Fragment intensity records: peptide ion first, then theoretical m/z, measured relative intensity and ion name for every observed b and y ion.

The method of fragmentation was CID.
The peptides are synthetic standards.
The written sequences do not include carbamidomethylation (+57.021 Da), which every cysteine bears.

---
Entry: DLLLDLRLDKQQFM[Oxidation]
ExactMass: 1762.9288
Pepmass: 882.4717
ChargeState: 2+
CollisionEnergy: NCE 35
mz: [313.122,342.202,441.180,455.286,569.239,570.313,598.356,655.332,662.385,697.334,711.874,726.414,768.416,799.949,812.361,824.958,839.499,925.445,952.583,1067.609,1081.546,1194.630,1195.704,1309.657,1323.763,1422.741,1451.822]
intensity: [1428,2500,714,714,714,1071,5000,714,1071,3928,1428,2500,1786,3215,1071,7143,3215,1071,3215,9999,1428,3571,7499,1428,3215,714,1786]
assignment: ["y2","b3","y3","b4","y4","b5","b10^2","y10^2","b11^2","y5","y11^2","b12^2","y12^2","b13^2","y6","y13^2","b7","y7","b8","b9","y8","y9","b10","y10","b11","y11","b12"]

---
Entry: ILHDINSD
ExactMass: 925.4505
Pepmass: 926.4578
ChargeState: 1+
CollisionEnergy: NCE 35
mz: [335.120,364.234,448.204,479.261,592.345,700.290,706.388,793.420,813.374]
intensity: [100,1600,200,4899,9999,9999,7699,7499,700]
assignment: ["y3","b3","y4","b4","b5","y6","b6","b7","y7"]

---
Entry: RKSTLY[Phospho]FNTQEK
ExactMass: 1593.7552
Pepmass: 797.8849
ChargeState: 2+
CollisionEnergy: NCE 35
mz: [276.155,285.203,372.235,383.690,404.214,415.202,473.283,488.736,505.262,545.758,561.747,586.367,596.282,612.271,619.305,655.787,660.311,719.834,724.832,766.373,829.397,976.465,1009.403,1090.508,1122.487,1191.556,1223.534,1310.566,1319.614,1438.661,1448.657]
intensity: [1500,5698,600,200,900,300,1500,1000,2400,400,400,3999,1100,500,2199,400,1999,700,9999,7900,3601,2800,2800,3899,1400,1400,2900,8100,3200,700,1500]
assignment: ["y2","b2","b3","y6^2","y3","b6^2","b4","b7^2","y4","b8^2","y8^2","b5","b9^2","y9^2","y5","y10^2","b10^2","y11^2","b11^2","y6","b6","b7","y7","b8","y8","b9","y9","y10","b10","y11","b11"]

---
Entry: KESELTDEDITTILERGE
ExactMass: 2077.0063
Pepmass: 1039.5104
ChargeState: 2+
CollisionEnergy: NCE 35
mz: [361.183,474.219,490.226,524.227,573.804,580.770,587.304,603.310,631.293,638.325,688.351,695.838,716.394,738.359,746.362,794.901,802.904,803.378,817.441,859.423,867.426,910.942,918.489,932.421,937.473,965.984,975.463,1031.573,1047.448,1146.600,1160.532,1261.579,1275.643,1362.627,1390.670,1475.711,1491.717,1588.795,1604.801,1717.838,1733.844,1820.876,1949.919]
intensity: [1230,769,1846,308,461,154,1538,6459,769,154,1692,615,2922,769,769,1077,769,5537,4306,1077,461,615,7846,1538,2153,8612,6152,4460,1846,4768,3537,1384,9999,923,5844,2768,6616,1692,3076,615,769,1846,461]
assignment: ["y3","b4","y4","b9^2","y10^2","b10^2","b5","y5","b11^2","y11^2","b6","y12^2","y6","b13^2","y13^2","b14^2","y14^2","b7","y7","b15^2","y15^2","y16^2","y8","b8","b16^2","b17^2","y17^2","y9","b9","y10","b10","b11","y11","b12","y12","b13","y13","b14","y14","b15","y15","y16","y17"]

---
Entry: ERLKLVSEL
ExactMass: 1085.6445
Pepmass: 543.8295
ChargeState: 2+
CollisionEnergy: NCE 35
mz: [261.145,286.151,344.716,348.177,370.245,399.235,401.258,413.761,447.245,478.282,479.308,527.330,560.329,640.414,688.424,739.482,801.508,826.515,955.557]
intensity: [461,923,154,1692,923,1384,615,769,769,4768,6616,3076,308,2614,308,9999,615,1230,308]
assignment: ["y2","b2","y6^2","y3","b6^2","b3","y7^2","b7^2","y4","b8^2","y8^2","b4","y5","b5","y6","b6","y7","b7","b8"]

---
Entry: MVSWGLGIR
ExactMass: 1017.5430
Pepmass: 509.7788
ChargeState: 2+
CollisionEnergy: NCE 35
mz: [175.119,231.116,288.203,318.148,345.224,394.724,444.259,458.309,515.330,561.249,674.333,701.409,731.354,788.441,844.439,887.510]
intensity: [200,2500,300,700,1200,700,100,600,1999,200,500,1200,200,9999,300,600]
assignment: ["y1","b2","y2","b3","y3","y7^2","y8^2","y4","y5","b5","b6","y6","b7","y7","b8","y8"]

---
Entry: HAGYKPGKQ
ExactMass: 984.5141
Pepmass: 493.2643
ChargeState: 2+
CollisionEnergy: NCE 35
mz: [147.076,209.103,266.125,275.171,420.230,424.735,429.188,557.283,654.336,711.357,720.404,777.425,839.452,848.462]
intensity: [300,3601,300,200,9999,800,3100,1300,200,400,600,6699,1600,2400]
assignment: ["y1","b2","b3","y2","b8^2","y8^2","b4","b5","b6","b7","y6","y7","b8","y8"]

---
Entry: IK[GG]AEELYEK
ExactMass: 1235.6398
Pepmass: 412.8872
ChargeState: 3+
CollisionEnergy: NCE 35
mz: [147.113,178.618,214.137,220.113,276.155,278.658,341.176,343.179,356.229,399.721,405.698,427.266,439.219,441.216,481.253,545.774,552.303,556.309,562.285,681.345,685.352,798.436]
intensity: [600,200,300,600,3200,1100,1200,2800,1700,3300,300,500,9999,1899,600,700,4499,1400,2900,1200,4099,500]
assignment: ["y1","b2^2","b3^2","y3^2","y2","b4^2","y5^2","b5^2","b2","b6^2","y6^2","b3","y3","y7^2","b7^2","b8^2","y4","b4","y8^2","y5","b5","b6"]

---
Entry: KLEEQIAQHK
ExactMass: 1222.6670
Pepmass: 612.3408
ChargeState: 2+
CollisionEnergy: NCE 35
mz: [242.186,284.172,371.229,412.230,427.230,483.267,491.751,500.271,539.288,548.293,596.352,628.330,724.410,741.414,812.451,853.453,940.510,982.495,1077.569,1095.579]
intensity: [700,1500,800,700,200,3899,700,1300,3999,9999,1999,400,2099,1899,1600,2400,4699,3701,2800,3401]
assignment: ["b2","y2","b3","y3","y7^2","y4","y8^2","b4","b9^2","y9^2","y5","b5","y6","b6","b7","y7","b8","y8","b9","y9"]

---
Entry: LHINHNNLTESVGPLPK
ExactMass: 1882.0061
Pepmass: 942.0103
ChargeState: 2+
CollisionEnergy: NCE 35
mz: [357.250,364.234,454.302,478.277,511.324,529.281,593.802,610.392,615.336,637.318,686.852,697.424,703.375,715.363,729.379,760.397,763.889,816.939,820.431,826.467,843.422,868.958,885.468,927.515,956.506,1040.599,1057.554,1154.642,1186.596,1268.684,1273.628,1372.697,1405.743,1429.718,1519.786,1526.771,1632.870,1639.855]
intensity: [100,2800,1700,1400,6298,200,200,1800,1999,800,300,6000,1899,1800,2300,1700,1000,9799,2800,2900,1800,700,5297,5000,2300,2700,1000,4799,5200,9398,1300,5698,6298,3401,9999,300,2700,6498]
assignment: ["y3","b3","y4","b4","y5","b9^2","b10^2","y6","b5","b11^2","b12^2","y7","y13^2","b13^2","b6","y14^2","b14^2","y15^2","b15^2","y8","b7","b16^2","y16^2","y9","b8","y10","b9","y11","b10","y12","b11","b12","y13","b13","y14","b14","y15","b15"]

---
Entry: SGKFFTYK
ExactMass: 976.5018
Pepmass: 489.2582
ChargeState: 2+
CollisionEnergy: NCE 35
mz: [147.113,273.156,310.176,411.224,417.231,420.224,445.742,558.292,567.293,668.340,705.361,831.404,833.456,890.477]
intensity: [750,875,1625,1750,5624,2500,3625,3874,1125,1625,9999,2125,750,125]
assignment: ["y1","b3","y2","y3","y6^2","b4","y7^2","y4","b5","b6","y5","b7","y6","y7"]